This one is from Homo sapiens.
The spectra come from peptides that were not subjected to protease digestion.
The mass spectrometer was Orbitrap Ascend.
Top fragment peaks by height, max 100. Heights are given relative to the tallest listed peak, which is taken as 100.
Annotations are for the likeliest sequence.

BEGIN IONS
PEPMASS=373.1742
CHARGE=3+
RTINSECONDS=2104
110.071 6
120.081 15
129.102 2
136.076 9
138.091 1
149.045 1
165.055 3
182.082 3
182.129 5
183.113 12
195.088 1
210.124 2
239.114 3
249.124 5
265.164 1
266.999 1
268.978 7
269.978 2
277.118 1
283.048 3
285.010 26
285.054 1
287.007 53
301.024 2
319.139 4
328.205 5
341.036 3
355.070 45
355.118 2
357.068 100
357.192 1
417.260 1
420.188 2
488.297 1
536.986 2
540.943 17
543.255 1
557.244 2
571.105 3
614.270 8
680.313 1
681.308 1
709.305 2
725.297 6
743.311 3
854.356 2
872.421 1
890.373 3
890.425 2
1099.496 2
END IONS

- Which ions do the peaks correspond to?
  - immonium H, 110.071
- immonium F, 120.081
- immonium Y, 136.076
- y1, 182.082
- b2-H2O, 210.124
- y2, 319.139
- b3-H2O, 357.192
- y3, 420.188
- b5-H2O, 543.255
- y4, 557.244
- y5, 614.270
- b6-H2O, 680.313
- b6-NH3, 681.308
- y6-H2O, 725.297
- y6, 743.311
- y7, 890.373

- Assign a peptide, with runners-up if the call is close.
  {"QVFEGHTHY": "very strong"}

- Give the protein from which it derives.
  Coatomer subunit beta' (COPB2, P35606), residues 136 to 144.

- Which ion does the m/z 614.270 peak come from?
  The peak at m/z 614.270 comes from y5, that is, the last 5 residues (GHTHY), charge 1+.